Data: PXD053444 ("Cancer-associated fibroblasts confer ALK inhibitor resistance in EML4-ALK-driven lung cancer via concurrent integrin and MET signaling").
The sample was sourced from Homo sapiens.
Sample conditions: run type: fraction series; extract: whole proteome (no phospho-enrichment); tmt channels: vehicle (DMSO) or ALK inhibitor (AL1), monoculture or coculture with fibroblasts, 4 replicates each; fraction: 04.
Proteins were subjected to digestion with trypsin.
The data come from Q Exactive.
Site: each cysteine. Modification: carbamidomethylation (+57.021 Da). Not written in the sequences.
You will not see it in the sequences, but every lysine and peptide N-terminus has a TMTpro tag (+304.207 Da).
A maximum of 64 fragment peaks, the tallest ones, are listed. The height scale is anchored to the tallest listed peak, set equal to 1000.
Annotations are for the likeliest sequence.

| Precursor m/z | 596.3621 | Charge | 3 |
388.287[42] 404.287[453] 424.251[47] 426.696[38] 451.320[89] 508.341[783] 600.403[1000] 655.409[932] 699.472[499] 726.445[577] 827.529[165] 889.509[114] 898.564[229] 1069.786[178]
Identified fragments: 451.320 -> y1 +K, 508.341 -> y2 +G, 655.409 -> y3 +F, 726.445 -> y4 +A, 889.509 -> y5 +Y, 404.287 -> b1 +V, 600.403 -> b3 +PV, 699.472 -> b4 +V, 827.529 -> b5 +Q, 898.564 -> b6 +A, 424.251 -> PVVQ internal
Leading candidate: VPVVQAYAFGK, very high
Monoisotopic mass: 1786.0638 Da
Error: +0.4 ppm
Matched intensity: 95%
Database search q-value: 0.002
Observed mass: 1786.064 Da